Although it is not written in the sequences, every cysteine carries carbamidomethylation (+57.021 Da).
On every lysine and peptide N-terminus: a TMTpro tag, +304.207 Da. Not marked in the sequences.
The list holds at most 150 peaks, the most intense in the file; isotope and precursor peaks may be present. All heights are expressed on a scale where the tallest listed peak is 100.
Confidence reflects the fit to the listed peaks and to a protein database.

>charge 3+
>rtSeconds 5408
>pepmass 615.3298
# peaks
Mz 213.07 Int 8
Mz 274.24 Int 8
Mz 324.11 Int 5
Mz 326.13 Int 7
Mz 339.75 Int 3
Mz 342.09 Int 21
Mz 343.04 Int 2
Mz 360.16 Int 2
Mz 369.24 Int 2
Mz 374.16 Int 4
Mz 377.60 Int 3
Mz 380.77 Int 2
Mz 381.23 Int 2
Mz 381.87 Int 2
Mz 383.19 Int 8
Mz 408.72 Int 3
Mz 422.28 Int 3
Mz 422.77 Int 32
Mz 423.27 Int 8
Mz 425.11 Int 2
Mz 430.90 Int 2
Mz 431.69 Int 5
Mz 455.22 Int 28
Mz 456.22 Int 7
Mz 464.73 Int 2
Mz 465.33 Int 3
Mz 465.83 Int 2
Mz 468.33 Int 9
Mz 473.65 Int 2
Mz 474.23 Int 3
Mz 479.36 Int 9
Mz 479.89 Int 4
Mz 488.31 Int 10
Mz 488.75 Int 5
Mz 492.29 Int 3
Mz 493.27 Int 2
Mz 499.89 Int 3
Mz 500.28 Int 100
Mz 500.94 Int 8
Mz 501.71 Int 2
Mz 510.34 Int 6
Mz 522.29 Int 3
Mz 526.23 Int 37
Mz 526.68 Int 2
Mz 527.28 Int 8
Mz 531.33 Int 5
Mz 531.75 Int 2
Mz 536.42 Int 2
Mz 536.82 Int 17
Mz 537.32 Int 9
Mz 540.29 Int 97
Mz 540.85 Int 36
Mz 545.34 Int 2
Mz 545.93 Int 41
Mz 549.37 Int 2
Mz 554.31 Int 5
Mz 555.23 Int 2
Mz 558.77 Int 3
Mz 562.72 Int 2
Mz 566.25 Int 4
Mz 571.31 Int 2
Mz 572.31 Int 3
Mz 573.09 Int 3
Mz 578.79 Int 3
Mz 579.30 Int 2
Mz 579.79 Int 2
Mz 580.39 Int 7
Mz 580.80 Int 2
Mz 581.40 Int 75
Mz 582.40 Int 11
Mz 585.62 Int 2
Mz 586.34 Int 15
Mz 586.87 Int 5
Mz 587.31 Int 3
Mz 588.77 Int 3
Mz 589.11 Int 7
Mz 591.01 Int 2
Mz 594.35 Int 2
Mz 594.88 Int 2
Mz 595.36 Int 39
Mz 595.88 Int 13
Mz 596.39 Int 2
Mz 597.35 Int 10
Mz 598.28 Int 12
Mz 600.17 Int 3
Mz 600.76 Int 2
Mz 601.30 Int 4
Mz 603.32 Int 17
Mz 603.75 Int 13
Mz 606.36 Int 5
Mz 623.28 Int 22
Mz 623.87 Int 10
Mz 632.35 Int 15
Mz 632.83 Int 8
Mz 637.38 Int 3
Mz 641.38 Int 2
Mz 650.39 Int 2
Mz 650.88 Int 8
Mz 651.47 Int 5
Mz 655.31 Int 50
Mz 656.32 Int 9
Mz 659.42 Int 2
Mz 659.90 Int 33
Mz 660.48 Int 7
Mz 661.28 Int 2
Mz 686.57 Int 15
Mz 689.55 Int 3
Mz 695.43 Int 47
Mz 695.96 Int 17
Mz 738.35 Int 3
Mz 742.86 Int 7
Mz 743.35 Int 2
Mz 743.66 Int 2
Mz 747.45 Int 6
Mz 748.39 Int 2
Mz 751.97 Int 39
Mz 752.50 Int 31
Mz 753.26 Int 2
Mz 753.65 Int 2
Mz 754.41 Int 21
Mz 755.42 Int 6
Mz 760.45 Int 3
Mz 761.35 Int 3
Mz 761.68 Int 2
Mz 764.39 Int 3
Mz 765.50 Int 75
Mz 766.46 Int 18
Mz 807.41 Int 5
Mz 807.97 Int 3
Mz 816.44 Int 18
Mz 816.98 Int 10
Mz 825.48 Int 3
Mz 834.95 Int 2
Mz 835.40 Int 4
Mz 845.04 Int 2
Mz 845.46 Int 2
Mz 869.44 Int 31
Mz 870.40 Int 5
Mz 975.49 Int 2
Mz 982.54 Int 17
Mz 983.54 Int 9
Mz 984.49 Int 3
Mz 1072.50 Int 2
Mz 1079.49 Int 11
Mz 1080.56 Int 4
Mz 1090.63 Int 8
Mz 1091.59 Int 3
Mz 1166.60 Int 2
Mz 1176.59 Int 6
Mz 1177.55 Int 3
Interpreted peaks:
mz,ion
213.07,y2
342.09,y3
455.22,y4
456.22,y4 iso1
468.33,b1
488.31,b6^2+
526.23,y5
536.82,b7-H2O^2+
540.29,y10^2+
545.93,b7^2+
581.40,b2
582.40,b2 iso1
586.34,b8-H2O^2+
595.36,b8^2+
632.35,y12^2+
650.88,b9-H2O^2+
655.31,y6
656.32,y6 iso1
659.90,b9^2+
686.57,b10-H2O^2+
695.43,b10^2+
747.45,b4-H2O
748.39,b4-H2O iso1
751.97,b11^2+
754.41,y7
755.42,y7 iso1
765.50,b4
766.46,b4 iso1
816.44,b12^2+
869.44,y8
870.40,y8 iso1
982.54,y9
983.54,y9 iso1
1079.49,y10
1080.56,y10 iso1
1090.63,b7
1091.59,b7 iso1
1166.60,y11
Shortlist: {"YLPSPLDVEAIEGH": "99%"}
Modified residues: only the fixed ones | Calculated monoisotopic mass: 1842.9688 Da | Mass error: -0.7 ppm | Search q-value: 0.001 | Source protein: Elongation factor G (fusA, A0A291QDD4) | Termini: one end was not made by the enzyme | Order taken from the database: G13-H14

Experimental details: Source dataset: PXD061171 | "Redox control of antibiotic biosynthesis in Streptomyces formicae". Sample organism: Streptomyces formicae. Sample details: material: whole-cell biomass; medium: SFM agar; time: 5 days growth. For digestion, trypsin was used. Instrument = Orbitrap Eclipse; fragmentation = CID. MS2 resolution: low (0.5 m/z tolerance).